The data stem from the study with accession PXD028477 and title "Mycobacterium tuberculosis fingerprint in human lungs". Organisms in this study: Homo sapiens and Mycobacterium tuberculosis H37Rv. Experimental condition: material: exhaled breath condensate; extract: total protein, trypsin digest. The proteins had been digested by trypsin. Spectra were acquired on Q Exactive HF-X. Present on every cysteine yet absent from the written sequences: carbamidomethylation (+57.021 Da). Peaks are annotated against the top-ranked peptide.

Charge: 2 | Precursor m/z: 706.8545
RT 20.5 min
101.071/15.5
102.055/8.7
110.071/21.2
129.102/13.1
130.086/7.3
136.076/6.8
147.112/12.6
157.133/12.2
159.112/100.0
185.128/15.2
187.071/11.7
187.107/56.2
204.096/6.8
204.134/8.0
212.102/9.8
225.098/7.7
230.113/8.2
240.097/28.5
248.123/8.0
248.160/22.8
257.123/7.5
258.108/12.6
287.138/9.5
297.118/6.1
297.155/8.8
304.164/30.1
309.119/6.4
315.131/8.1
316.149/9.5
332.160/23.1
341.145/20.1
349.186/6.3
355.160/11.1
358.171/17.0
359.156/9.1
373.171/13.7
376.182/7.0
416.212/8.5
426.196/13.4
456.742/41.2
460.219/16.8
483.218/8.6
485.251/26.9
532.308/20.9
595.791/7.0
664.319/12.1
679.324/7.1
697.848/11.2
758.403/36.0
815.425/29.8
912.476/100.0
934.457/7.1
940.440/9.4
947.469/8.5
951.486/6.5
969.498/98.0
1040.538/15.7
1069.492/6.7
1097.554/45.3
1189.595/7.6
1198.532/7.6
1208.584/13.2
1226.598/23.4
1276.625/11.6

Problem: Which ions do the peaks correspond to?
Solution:
y(1): 147.112
y(2): 248.160
y(5): 532.308
y(7): 758.403
y(8): 815.425
y(9): 912.476
y(9)^2: 456.742
y(10): 969.498
y(10)^2: 485.251
y(11): 1040.538
y(12): 1097.554
y(13): 1226.598
b(2): 187.107
b(3): 316.149
b(4): 373.171
y(1)-18: 129.102
y(1)-17: 130.086
y(10)-18: 951.486
y(13)-18: 1208.584
b(4)-18: 355.160
b(5)-18: 426.196
b(6)-18: 483.218
a(2): 159.112
precursor-18^2: 697.848
int. EG: 187.071
int. GPG: 212.102
int. EGA-18: 240.097
int. EGA: 258.108
int. EGAG: 315.131
int. GPEG: 341.145
immonium E: 102.055

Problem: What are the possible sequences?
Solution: SVEGAGPGPEGNITK (prob. 0.99)